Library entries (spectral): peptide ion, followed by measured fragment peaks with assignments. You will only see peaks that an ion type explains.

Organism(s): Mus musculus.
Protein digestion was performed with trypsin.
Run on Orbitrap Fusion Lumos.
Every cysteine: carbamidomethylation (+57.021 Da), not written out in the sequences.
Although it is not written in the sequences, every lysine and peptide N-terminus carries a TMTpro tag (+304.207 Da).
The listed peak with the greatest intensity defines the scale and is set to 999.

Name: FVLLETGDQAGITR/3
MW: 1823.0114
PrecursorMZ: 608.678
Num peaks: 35
120.081 64 immonium F
158.092 27 y1-NH3
159.076 21 int(TG)
175.119 138 y1
215.139 36 int(IT)
243.133 46 int(LE)
244.092 30 int(DQ)
259.140 57 y2-NH3
274.103 25 int(TGD)
276.166 95 y2
305.214 70 intact tag
389.250 24 y3
402.161 21 int(TGDQ)
424.288 74 a1
446.272 220 y4
452.282 380 b1
517.308 213 y5
523.356 79 a2
551.351 808 b2
627.356 53 y6-H2O
628.341 119 y6-NH3
636.439 68 a3
645.367 320 y6
664.434 999 b3
749.524 32 a4
760.393 123 y7
777.518 266 b4
817.415 348 y8
900.452 22 y9-H2O
906.560 107 b5
918.462 321 y9
1029.493 134 y10-H2O
1047.504 189 y10
1142.578 31 y11-H2O
1160.588 53 y11
ID confidence: firm, 99%

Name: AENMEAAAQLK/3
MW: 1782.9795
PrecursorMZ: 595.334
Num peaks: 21
115.086 40 int(AA-CO)
143.081 43 int(AA)
200.102 43 int(AQ)
261.090 61 int(ME)
305.214 404 intact tag
348.256 61 a1
376.251 255 b1
451.319 999 y1
505.293 131 b2
564.403 506 y2
619.336 922 b3
675.434 105 y3-NH3
692.462 76 y3
722.381 49 a4
733.350 70 b4-NH3
750.376 616 b4
763.497 58 y4
862.392 110 b5-NH3
879.419 492 b5
950.455 140 b6
1021.490 80 b7
ID confidence: firm, 99%